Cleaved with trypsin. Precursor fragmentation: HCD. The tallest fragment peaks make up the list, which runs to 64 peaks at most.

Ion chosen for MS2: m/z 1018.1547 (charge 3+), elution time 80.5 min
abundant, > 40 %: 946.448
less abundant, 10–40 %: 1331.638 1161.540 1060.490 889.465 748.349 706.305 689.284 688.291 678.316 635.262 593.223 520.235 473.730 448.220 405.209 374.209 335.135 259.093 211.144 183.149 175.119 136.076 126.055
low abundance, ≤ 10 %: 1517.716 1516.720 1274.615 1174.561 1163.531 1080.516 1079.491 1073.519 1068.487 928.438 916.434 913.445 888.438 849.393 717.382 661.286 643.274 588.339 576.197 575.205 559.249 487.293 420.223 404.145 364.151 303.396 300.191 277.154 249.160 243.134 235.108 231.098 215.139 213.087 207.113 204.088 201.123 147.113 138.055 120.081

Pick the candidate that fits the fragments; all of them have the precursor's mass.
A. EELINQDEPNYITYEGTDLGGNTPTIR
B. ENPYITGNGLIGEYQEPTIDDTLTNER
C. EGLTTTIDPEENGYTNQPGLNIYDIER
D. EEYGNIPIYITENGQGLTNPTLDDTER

Answer: D

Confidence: 99%
Fragment assignments: imm Y 136.076; y1 175.119; int(IP-CO) 183.149; int(IP) 211.144; int(IT) 215.139; a2 231.098; int(IY-CO) 249.160; b2 259.093; int(IY) 277.154; int(YGN) 335.135; int(PIY) 374.209; b3-H2O 404.145; y3 405.209; int(YGNI) 448.220; y8(2+) 473.730; int(IPIY) 487.293; y4 520.235; b5-H2O 575.205; b5-NH3 576.197; int(PIYIT) 588.339; b5 593.223; y5 635.262; b6-H2O 688.291; b6-NH3 689.284; b6 706.305; int(PIYITE) 717.382; y6 748.349; y7 849.393; b8 916.434; y8-H2O 928.438; y8 946.448; y9 1060.490; b9 1079.491; y10 1161.540; y11 1274.615; y12 1331.638; y14 1516.720; y14 isotope 1517.716